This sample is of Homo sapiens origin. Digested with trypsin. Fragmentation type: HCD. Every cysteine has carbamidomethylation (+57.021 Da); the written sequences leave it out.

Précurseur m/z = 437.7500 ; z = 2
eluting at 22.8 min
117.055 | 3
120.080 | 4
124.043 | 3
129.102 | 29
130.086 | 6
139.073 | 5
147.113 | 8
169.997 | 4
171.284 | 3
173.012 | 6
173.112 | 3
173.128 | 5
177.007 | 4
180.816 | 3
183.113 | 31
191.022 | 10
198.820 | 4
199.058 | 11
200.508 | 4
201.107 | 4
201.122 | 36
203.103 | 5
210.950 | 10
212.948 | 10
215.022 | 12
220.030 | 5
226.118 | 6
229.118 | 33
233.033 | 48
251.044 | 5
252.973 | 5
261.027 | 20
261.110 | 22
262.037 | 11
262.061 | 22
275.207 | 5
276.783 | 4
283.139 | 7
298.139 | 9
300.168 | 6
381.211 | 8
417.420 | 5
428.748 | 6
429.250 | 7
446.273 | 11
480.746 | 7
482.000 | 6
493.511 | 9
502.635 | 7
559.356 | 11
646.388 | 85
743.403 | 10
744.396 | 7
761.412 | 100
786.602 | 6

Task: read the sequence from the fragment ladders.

Neutral precursor mass: 873.485 Da, from m/z 437.7500 at charge 2+.

Start at 19.018 (water plus a proton) and follow the y series from the C-terminus:
y1 147.113: +128.095 = K
y2 275.207: +128.094 = K
y4 446.273: +171.066 = perhaps G + N (order unknown)
y5 559.356: +113.083 = L/I
y6 646.388: +87.032 = S
y7 761.412: +115.024 = D
The whole peptide (MH+) lies 113.08 above the last y ion, matching L/I

Putting the steps together: LDSL<171.066>KK. This is not a full sequence. Each L may be isoleucine.

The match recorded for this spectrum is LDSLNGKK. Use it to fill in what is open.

Gap 171.066 -> NG (171.064)
Total: 873.492 Da calculated, 873.485 Da from the precursor.

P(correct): 0.90
Interpreted peaks: 129.10 y1-H2O; 130.09 y1-NH3; 147.11 y1; 201.12 a2; 229.12 b2; 275.21 y2; 298.14 b3-H2O; 300.17 internal NGK; 381.21 y7++; 428.75 precursor-H2O++; 429.25 y4-NH3; 446.27 y4; 559.36 y5; 646.39 y6; 743.40 y7-H2O; 744.40 y7-NH3; 761.41 y7